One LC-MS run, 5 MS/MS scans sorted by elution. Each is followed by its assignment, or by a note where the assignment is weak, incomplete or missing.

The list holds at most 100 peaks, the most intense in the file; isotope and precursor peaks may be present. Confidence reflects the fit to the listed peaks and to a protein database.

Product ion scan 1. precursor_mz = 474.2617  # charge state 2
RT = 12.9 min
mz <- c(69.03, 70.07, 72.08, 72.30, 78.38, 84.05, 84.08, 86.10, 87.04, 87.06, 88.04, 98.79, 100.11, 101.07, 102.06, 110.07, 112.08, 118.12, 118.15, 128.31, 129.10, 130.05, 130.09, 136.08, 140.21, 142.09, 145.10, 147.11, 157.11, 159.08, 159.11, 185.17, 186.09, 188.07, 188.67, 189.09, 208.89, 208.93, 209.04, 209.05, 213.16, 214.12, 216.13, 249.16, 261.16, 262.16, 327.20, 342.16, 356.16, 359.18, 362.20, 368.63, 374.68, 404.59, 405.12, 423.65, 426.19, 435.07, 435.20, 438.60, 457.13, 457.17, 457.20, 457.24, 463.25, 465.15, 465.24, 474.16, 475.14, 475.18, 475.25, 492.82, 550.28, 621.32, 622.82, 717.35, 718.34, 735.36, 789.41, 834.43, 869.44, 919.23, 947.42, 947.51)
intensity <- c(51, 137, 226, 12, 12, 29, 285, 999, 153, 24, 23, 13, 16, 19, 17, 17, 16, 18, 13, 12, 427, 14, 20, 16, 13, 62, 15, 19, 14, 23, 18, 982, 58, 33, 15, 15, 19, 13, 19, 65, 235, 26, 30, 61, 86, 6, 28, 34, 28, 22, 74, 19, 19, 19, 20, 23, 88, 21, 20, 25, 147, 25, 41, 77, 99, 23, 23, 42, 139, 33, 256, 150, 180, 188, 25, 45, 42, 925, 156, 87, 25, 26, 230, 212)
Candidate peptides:
* IVNASTTNK (0.99)
PTMs: none | Elemental formula: C39H70N12O15 | Precursor mass error: +0.5 ppm | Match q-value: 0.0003
Peak annotations:
y1 +K: 147.11
y2 +N: 261.16
y3 +T: 362.20
y4 +T: 463.25
y5 +S: 550.28
y6 +A: 621.32
y7 +N: 735.36
y8 +V: 834.43
b2 +IV: 213.16
b3 +N: 327.20
y1-H2O: 129.10
y1-NH3: 130.09
y7-H2O: 717.35
y7-NH3: 718.34
y7-H2O^2: 359.18
a2: 185.17
int(AS): 159.08
int(NA): 186.09
int(ST): 189.09
int(VN): 214.12
Imm-V: 72.08
Imm-K-NH3: 84.08
Imm-L/I: 86.10
Imm-N: 87.06
y2 iso1: 262.16

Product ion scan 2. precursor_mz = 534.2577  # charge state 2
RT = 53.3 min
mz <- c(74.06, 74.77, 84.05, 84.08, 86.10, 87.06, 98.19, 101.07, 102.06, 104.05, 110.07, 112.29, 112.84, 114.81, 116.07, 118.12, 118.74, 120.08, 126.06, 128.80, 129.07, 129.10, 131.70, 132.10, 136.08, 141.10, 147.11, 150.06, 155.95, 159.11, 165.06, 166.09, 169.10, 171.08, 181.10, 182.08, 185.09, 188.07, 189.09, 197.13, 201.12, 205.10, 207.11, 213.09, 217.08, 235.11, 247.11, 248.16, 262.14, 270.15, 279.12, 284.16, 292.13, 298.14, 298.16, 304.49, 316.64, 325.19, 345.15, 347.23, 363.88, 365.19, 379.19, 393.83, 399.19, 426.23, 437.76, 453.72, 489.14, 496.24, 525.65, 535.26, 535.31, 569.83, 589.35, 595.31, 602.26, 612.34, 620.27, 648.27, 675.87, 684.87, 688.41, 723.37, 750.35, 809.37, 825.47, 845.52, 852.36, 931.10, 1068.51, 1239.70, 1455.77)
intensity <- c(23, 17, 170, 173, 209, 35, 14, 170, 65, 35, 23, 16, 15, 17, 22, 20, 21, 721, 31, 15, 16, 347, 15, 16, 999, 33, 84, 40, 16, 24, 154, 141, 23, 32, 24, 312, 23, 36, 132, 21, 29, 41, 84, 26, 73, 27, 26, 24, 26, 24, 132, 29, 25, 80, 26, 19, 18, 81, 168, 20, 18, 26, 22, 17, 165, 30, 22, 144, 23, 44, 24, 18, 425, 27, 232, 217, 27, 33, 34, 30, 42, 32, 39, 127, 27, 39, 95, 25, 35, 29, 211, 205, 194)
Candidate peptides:
* TPAEPVQYY (0.99)
PTMs: none | Elemental formula: C50H70N10O16 | Precursor mass error: +3.5 ppm | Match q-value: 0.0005
Peak annotations:
y1 +Y: 182.08
y2 +Y: 345.15
b3 +TPA: 270.15
b4 +E: 399.19
b5 +P: 496.24
b6 +V: 595.31
b7 +Q: 723.37
b2-H2O: 181.10
a1: 74.06
int(PAE): 298.14
int(PVQ): 325.19
Imm-E-H2O: 84.05
Imm-Q: 101.07
Imm-E: 102.06
Imm-Y: 136.08

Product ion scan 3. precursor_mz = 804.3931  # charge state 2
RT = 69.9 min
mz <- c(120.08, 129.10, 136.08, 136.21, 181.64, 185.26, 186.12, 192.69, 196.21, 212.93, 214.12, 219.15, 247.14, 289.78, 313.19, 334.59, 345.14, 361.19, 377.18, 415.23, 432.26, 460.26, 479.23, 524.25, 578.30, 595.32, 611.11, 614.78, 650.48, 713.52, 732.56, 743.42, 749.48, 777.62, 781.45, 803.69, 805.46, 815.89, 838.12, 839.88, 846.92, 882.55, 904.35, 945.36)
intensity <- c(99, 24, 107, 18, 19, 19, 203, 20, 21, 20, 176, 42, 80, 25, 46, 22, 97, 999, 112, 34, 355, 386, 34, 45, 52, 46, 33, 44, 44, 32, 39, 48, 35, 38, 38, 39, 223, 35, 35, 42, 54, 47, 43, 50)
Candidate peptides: unidentified

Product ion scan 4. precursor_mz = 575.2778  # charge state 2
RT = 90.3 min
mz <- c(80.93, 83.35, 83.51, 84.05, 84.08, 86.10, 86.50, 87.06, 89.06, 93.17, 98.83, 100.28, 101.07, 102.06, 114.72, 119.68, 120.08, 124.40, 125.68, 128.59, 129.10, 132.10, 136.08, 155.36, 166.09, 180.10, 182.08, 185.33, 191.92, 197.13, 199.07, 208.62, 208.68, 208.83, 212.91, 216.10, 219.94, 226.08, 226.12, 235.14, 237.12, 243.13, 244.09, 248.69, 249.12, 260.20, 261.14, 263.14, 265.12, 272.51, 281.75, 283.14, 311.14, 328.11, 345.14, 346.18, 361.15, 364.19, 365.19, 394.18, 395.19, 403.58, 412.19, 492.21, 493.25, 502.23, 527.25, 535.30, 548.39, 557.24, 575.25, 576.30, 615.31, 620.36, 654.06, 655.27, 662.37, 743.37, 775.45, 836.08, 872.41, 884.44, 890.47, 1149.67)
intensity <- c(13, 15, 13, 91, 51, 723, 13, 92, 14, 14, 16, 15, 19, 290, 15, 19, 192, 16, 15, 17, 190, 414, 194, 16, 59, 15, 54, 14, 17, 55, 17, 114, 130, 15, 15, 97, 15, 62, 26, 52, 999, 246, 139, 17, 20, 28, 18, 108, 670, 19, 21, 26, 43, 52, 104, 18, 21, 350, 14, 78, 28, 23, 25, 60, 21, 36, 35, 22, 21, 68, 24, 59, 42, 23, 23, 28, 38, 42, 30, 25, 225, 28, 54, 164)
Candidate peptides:
* TYVYFTNEL (0.85)
PTMs: none | Elemental formula: C55H76N10O17 | Precursor mass error: +1.8 ppm | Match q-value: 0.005
Peak annotations:
y1 +L: 132.10
y2 +E: 261.14
b2 +TY: 265.12
b3 +V: 364.19
b4 +Y: 527.25
y2-H2O: 243.13
b3-H2O: 346.18
a2: 237.12
int(TN): 216.10
int(NE-H2O): 226.08
int(YV-CO): 235.14
int(NE): 244.09
int(FT): 249.12
int(YV): 263.14
int(YF-CO): 283.14
int(YF): 311.14
int(TNE): 345.14
int(YFT-H2O): 394.18
int(YFT): 412.19
int(FTNE): 492.21
Imm-E-H2O: 84.05
Imm-L/I: 86.10
Imm-N: 87.06
Imm-E: 102.06
Imm-F: 120.08
Imm-Y: 136.08
b3 iso1: 365.19

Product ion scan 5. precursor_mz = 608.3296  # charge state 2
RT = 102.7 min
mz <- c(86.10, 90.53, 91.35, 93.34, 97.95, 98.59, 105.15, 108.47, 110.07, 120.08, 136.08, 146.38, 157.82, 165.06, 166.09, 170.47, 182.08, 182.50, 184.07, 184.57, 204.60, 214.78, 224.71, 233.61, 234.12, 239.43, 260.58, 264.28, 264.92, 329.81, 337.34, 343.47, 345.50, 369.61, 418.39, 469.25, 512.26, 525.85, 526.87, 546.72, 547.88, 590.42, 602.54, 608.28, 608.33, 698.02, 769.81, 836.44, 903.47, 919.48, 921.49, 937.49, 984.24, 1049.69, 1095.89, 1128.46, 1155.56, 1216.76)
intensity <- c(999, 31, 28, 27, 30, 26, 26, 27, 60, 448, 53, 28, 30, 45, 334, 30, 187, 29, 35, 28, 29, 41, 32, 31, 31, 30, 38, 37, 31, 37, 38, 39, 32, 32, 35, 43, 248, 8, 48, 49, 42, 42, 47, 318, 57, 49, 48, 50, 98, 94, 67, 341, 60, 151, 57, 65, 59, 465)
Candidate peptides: none found

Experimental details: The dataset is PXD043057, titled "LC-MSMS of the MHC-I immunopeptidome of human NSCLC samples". The specimen is from Homo sapiens. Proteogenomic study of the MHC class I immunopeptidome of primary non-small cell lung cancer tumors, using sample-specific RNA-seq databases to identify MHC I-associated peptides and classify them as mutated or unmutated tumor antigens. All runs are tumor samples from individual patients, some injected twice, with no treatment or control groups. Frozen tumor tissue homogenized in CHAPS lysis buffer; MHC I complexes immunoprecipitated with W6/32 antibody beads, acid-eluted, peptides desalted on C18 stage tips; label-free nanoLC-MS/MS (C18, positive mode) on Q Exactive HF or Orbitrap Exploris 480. Sample conditions: material: lung tumor tissue; clinical group: non-small cell lung carcinoma; extract: MHC class I immunoprecipitation (W6/32), eluted peptides. A protease was not used on the sample before the peptides were measured.